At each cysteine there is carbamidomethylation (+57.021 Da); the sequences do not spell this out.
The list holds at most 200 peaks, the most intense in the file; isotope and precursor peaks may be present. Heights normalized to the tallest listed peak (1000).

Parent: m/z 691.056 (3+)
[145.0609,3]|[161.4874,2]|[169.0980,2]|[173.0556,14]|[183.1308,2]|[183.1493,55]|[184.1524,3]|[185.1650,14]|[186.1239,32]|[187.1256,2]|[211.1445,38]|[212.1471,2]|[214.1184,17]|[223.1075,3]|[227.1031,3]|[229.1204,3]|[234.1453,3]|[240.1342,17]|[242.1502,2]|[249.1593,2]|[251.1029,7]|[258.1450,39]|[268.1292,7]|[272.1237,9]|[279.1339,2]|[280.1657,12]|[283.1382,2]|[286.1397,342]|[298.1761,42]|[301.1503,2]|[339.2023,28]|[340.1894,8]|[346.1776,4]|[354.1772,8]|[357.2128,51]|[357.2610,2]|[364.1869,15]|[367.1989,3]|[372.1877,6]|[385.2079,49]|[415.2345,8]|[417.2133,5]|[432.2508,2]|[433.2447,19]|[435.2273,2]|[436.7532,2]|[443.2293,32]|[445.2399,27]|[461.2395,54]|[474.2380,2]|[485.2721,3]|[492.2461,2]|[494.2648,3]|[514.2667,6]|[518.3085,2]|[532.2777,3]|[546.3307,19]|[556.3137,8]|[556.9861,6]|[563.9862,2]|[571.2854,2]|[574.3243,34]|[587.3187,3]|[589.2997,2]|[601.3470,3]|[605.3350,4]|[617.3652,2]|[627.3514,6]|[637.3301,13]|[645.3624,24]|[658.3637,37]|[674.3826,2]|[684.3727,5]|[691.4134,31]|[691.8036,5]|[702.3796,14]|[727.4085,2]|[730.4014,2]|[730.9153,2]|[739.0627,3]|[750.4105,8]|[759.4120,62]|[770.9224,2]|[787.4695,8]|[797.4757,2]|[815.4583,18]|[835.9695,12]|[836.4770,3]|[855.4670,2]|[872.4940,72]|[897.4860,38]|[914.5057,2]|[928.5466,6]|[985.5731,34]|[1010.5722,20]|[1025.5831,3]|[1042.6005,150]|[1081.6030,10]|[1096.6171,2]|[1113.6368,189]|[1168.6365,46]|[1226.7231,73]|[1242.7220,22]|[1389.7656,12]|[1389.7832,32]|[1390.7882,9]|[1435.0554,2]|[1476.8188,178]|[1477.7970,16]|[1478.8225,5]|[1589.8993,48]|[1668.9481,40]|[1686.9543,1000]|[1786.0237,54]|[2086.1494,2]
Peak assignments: y2 at 234.15, y4 at 445.24, y5 at 601.35, y6 at 658.36, y7 at 759.41, y8 at 872.49, y8++ at 436.75, y9 at 985.57, y10 at 1042.60, y11 at 1113.64, y12 at 1226.72, y13 at 1389.78, y14 at 1476.82, y15 at 1589.90, y16 at 1686.95, y17 at 1786.02, b2 at 173.06, b3 at 286.14, b4 at 385.21, y4-H2O++ at 214.12, y8-NH3 at 855.47, y10-NH3 at 1025.58, y11-NH3 at 1096.62, y14-NH3++ at 730.40, y16-H2O at 1668.95, b3-H2O at 268.13, b4-H2O at 367.20, a2 at 145.06, a3 at 258.15, a4 at 357.21, internal-PL-CO at 183.15, internal-PL at 211.14, internal-SY-CO at 223.11, internal-DL at 229.12, internal-IAG at 242.15, internal-SY at 251.10, internal-PLS-H2O at 280.17, internal-PLS at 298.18, internal-LSY-H2O at 346.18, internal-LSY at 364.19, internal-PLSY at 461.24, internal-PLSYI at 574.32, internal-PLSYIA at 645.36, internal-PL-CO 13C at 184.15, internal-PL 13C at 212.15, y13 13C at 1390.79
Sequences that fit:
1. GDLVPLSYIAGLLTGRPNSK	0.99
Mods: none
Molecular formula: C93H155N25O28
Theoretical neutral mass: 2070.1473 Da
Share of listed intensity explained: 83%
Bond coverage: 16 of 19
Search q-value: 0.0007
Measured neutral mass: 2070.146 Da
Stretches of unproven order: G1-D2, P17-N18, S19-K20

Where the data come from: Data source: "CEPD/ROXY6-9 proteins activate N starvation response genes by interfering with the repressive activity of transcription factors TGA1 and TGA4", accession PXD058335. Sample from Arabidopsis thaliana. The sample was digested using trypsin. Spectra from Q Exactive HF. Note that fragments of known charge are reported as if singly charged.